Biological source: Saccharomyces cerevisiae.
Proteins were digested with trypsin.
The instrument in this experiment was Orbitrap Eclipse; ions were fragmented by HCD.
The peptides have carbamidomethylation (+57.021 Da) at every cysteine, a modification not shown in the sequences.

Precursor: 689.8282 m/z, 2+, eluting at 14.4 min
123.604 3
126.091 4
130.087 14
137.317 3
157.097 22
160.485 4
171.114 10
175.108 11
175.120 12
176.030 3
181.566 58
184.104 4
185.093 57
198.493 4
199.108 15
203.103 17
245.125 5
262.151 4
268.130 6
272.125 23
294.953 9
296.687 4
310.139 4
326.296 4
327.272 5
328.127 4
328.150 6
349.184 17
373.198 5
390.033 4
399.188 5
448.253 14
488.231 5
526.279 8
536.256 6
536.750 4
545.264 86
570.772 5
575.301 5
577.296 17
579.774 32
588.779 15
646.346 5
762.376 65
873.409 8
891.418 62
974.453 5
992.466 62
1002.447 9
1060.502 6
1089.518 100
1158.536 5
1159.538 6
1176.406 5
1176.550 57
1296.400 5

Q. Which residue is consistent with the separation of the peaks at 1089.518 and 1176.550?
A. Here the gap is 87.032, a match for serine (S) with its residue mass of 87.032.

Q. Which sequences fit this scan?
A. TTSPTEANEVSSR
Match probability: 0.99

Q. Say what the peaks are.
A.
171.114 → int. PT-CO
175.108 → a2
175.120 → y1
185.093 → b2-H2O
199.108 → int. PT
203.103 → b2
245.125 → y2-NH3
262.151 → y2
272.125 → b3-H2O
310.139 → int. PTE-H2O
328.150 → int. PTE
349.184 → y3
399.188 → int. PTEA
448.253 → y4
488.231 → b5
536.256 → y10-H2O++
536.750 → y10-NH3++
545.264 → y10++
577.296 → y5
579.774 → y11-H2O++
588.779 → y11++
762.376 → y7
873.409 → y8-H2O
891.418 → y8
974.453 → y9-H2O
992.466 → y9
1089.518 → y10
1158.536 → y11-H2O
1159.538 → y11-H2O isotope
1176.550 → y11

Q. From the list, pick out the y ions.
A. y1, y2, y3, y4, y5, y7, y8, y9, y10 and y11.

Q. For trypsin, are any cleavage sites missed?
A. None were missed.